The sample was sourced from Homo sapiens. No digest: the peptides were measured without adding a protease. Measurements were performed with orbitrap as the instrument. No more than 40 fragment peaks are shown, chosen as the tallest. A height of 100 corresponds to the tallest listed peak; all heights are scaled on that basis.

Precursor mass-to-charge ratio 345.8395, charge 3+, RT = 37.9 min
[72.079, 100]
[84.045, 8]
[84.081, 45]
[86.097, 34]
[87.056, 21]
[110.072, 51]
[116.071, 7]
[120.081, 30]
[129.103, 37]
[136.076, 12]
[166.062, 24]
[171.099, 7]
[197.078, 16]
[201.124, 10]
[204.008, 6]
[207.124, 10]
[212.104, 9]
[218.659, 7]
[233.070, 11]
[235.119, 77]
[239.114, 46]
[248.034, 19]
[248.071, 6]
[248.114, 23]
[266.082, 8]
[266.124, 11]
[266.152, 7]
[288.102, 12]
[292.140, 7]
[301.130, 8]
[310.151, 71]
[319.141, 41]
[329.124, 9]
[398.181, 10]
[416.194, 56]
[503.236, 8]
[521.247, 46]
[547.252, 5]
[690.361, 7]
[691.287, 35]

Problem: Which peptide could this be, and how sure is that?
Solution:
#1 HTAPNVPHY, 0.99

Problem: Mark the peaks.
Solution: 72.079 is immonium V | 235.119 is internal-PH | 310.151 is b3 | 416.194 is y3 | 110.072 is immonium H | 521.247 is b5 | 239.114 is b2 | 319.141 is y2 | 87.056 is immonium N | 136.076 is immonium Y | 207.124 is internal-PH-CO | 398.181 is y3-H2O | 212.104 is internal-PN | 301.130 is y2-H2O | 503.236 is b5-H2O | 292.140 is b3-H2O

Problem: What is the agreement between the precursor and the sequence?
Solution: Error in ppm: +3.2 (calculated m/z 345.8384).

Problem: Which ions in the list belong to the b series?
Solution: b2, b3 and b5.

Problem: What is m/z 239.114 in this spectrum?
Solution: You are looking at b2 at m/z 239.114, which corresponds to the first 2 residues (HT), charge 1+.